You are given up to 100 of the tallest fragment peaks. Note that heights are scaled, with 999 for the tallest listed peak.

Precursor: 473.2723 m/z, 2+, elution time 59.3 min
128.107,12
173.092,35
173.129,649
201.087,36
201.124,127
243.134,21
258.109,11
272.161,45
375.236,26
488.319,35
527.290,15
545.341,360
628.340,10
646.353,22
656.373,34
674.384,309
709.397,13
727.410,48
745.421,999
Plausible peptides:
- SLAEGLRTV (confidence 90%)
Mods: none; Residues whose order the peaks leave open: S1-L2, T8-V9
Assigned peaks:
| m/z | ion |
|---|---|
| 745.421 | y7 |
| 173.129 | a2 |
| 545.341 | y5 |
| 674.384 | y6 |
| 201.124 | b2 |
| 727.410 | b7 |
| 272.161 | b3 |
| 201.087 | int AE |
| 488.319 | y4 |
| 173.092 | int AE-CO |
| 656.373 | y6-H2O |
| 375.236 | y3 |
| 709.397 | b7-H2O |
| 258.109 | int AEG |

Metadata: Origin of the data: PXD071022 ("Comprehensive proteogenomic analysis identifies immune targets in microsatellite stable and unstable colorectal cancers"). The sample was sourced from Homo sapiens. Proteolytic digestion was not part of the sample preparation. MS/MS acquired on Orbitrap Ascend.